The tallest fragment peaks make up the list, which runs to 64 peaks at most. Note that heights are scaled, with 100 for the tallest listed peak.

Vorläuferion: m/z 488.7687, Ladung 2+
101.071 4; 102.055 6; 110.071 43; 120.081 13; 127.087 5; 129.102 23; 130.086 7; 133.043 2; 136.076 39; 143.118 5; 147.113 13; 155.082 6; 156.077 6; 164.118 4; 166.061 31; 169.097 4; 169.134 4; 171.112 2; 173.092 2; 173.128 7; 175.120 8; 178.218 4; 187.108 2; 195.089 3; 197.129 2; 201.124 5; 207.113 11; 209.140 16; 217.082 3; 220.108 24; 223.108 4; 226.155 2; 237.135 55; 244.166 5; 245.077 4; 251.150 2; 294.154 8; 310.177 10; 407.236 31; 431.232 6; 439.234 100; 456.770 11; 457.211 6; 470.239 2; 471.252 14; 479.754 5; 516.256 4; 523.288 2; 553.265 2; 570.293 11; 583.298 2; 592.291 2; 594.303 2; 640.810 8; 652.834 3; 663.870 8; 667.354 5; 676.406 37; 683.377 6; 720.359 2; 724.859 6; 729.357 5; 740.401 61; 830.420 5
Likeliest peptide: VHGILM(ox)YK
Probability: 0.99
Mods: oxidation on M6; Molecular formula: C45H73N11O11S; Precursor error: +1.7 ppm; Matched intensity: 69%; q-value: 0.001; Measured neutral mass: 975.523 Da; Residues the ladder does not order: none
Assignments:
147.113: y1
310.177: y2
457.211: y3
570.293: y4
683.377: y5
740.401: y6
439.234: y7++
237.135: b2
294.154: b3
407.236: b4
667.354: b6
830.420: b7
129.102: y1-H2O
130.086: y1-NH3
553.265: y4-NH3
676.406: y6-CH4SO
209.140: a2
456.770: prec-CH4SO++
479.754: prec-H2O++
143.118: internal-GI-CO
171.112: internal-GI
195.089: internal-HG
431.232: internal-GILM(ox)
110.071: imm. H
136.076: imm. Y

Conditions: Experimental condition: run type: standard; material: synthetic tryptic peptide pool. Spectra from Orbitrap Fusion ETD, fragmentation method HCD. Origin: chemical peptide synthesis.